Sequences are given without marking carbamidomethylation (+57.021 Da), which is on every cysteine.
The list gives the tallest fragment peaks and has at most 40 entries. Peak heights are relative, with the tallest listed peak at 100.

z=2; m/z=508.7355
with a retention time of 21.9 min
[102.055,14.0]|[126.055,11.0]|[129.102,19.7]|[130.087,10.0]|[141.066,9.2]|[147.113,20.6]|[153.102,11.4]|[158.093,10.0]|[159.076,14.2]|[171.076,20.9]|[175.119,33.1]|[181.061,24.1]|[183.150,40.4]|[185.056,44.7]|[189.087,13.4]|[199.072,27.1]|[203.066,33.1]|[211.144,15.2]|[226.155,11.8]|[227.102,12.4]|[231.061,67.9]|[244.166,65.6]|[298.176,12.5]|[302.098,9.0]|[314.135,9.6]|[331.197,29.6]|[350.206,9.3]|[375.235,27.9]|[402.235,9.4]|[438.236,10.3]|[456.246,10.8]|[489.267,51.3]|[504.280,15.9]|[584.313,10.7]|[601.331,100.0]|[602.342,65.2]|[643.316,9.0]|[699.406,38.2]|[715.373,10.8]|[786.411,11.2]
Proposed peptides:
- DDANPESLR - very high
PTMs: none
Chemical formula: C40H65N13O18
Calculated monoisotopic mass: 1015.4571 Da
Precursor error: -0.6 ppm
Intensity explained: 35%
Bonds covered: 6 of 8
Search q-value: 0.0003
Source protein: Cytosolic Fe-S cluster assembly factor Nubp1 homolog (Nubp1, Q9VJI9)
Precursor neutral mass: 1015.456 Da
Residues the ladder does not order: S7-L8
Peak annotations:
102.06 E immonium
158.09 y1-17
175.12 y1
203.07 a2
231.06 b2
302.10 b3
314.14 int PES
375.24 y3
504.28 y4
601.33 y5
715.37 y6
786.41 y7

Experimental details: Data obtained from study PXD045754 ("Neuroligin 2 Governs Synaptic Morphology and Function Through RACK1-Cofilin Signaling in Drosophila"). The sample derives from Drosophila melanogaster. The study asks how Drosophila Neuroligin 2 (DNlg2) controls F-actin assembly at the neuromuscular junction. Mass spectrometry was used to find DNlg2-interacting proteins. One experiment used GFP-Trap pull-down of EGFP-tagged DNlg2 against a GFP-only control. The other used GST pull-downs of the extracellular and intracellular DNlg2 fragments incubated with adult fly head lysate. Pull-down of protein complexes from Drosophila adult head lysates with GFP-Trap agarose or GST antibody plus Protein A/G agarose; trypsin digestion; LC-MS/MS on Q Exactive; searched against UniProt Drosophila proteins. Proteolysis: trypsin. MS2 spectra: HCD, acquired on Q Exactive.